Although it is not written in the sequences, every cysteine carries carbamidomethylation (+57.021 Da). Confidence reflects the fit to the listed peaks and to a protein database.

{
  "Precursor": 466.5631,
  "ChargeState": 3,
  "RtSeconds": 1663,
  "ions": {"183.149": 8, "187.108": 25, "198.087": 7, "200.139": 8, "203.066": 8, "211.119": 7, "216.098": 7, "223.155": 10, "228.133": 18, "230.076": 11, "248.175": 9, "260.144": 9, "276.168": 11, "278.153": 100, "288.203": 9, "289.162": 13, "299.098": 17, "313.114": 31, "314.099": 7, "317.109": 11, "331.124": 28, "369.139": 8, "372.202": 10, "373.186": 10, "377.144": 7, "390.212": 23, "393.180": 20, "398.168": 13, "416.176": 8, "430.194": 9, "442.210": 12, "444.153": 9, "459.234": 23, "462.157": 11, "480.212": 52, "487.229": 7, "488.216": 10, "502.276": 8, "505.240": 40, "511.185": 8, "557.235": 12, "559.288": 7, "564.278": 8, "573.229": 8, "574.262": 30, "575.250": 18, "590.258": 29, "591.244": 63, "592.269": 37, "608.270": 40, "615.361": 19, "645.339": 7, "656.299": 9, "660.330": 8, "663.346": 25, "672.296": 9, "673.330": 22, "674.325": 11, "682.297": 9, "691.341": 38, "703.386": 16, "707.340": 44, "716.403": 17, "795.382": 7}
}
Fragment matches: y2 at 278.153; y3 at 393.180; y4 at 480.212; y5 at 608.270; y6 at 707.340; b2 at 276.168; b3 at 390.212; b4 at 505.240; b5 at 592.269; b6 at 691.341; y2-H2O at 260.144; y5-H2O at 590.258; y5-NH3 at 591.244; b3-H2O at 372.202; b3-NH3 at 373.186; b4-H2O at 487.229; b4-NH3 at 488.216; b5-H2O at 574.262; b5-NH3 at 575.250; b6-H2O at 673.330; a2 at 248.175; a5 at 564.278; a6 at 663.346; int SV at 187.108; int QS-H2O at 198.087; int VQ-CO at 200.139; int DS at 203.066; int QS at 216.098; int VQ at 228.133; int ND at 230.076; int NDS-H2O at 299.098; int QSD-H2O at 313.114; int NDS at 317.109; int QSD at 331.124; int FND at 377.144; int NDSV at 416.176; int VQSD at 430.194
Best candidate: KFNDSVVQSDMK
Chance of being right: 99%
Chemical formula: C59H96N16O21S; Mass error: +1.3 ppm; Explained intensity: 75%; Protein match: Heat shock 70 kDa protein (LMXM_28_2770, E9B099); Location: 77-88; Organism: Leishmania mexicana; Neutral mass: 1396.667 Da

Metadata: Sampled organism(s): Leishmania mexicana MHOM/GT/2001/U1103. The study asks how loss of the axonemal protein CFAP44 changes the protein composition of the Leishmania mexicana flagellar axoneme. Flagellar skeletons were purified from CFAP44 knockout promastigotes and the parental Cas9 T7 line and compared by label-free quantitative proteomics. Sample conditions: strain: MHOM/GT/2001/U1103 Cas9 T7; material: flagellar skeletons (axonemes) of promastigotes; genotype: parental (Cas9 T7); extract: detergent- and salt-insoluble flagellar skeleton fraction. Proteins were digested with trypsin. The measurements used Q Exactive as the mass spectrometer and HCD for fragmentation.